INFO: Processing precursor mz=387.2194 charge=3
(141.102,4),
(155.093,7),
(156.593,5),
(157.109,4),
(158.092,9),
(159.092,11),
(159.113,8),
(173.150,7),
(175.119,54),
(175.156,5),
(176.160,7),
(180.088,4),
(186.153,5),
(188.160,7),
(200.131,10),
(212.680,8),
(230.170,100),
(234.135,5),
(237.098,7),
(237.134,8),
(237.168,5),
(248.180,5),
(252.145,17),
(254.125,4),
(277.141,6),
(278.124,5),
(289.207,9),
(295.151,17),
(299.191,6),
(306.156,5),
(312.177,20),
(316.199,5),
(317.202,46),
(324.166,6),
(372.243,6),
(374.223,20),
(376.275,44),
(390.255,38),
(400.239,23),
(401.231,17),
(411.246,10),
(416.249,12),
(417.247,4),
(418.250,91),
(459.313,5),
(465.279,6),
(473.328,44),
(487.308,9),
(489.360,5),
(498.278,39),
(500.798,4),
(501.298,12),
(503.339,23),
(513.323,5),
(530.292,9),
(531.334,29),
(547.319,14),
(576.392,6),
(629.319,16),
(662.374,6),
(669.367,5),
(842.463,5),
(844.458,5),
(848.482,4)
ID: (tmt)-STIMSVHR
Reliability: secure
Mods: a TMT 6/10/11-plex tag on the N-terminus
Calculated mass: 1158.6382 Da
Precursor error: -1.6 ppm
Bond coverage: 7 of 7
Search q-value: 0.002
Source protein: ATP synthase peripheral stalk subunit OSCP, mitochondrial (Atp5po, Q9DB20)
Position in protein: 129-136
Observed mass: 1158.636 Da
Cleavage: one end was not made by the enzyme
Order not shown by the fragments: none
Fragment ions: [(175.12, "y1+"), (312.18, "y2+"), (156.59, "y2++"), (411.25, "y3+"), (498.28, "y4+"), (629.32, "y5+"), (317.20, "b1+"), (418.25, "b2+"), (531.33, "b3+"), (662.37, "b4+"), (848.48, "b6+"), (157.11, "y1-H2O+"), (158.09, "y1-NH3+"), (295.15, "y2-NH3+"), (306.16, "y5-H2O++"), (400.24, "b2-H2O+"), (513.32, "b3-H2O+"), (289.21, "a1+"), (390.26, "a2+"), (503.34, "a3+"), (237.13, "internal VH"), (324.17, "internal SVH"), (230.17, "intact tag")]

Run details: In terms of species, the sample is from Mus musculus. Sample conditions: material: liver. Peptides were generated by digestion with trypsin. The experiment used Q Exactive HF as its mass spectrometer.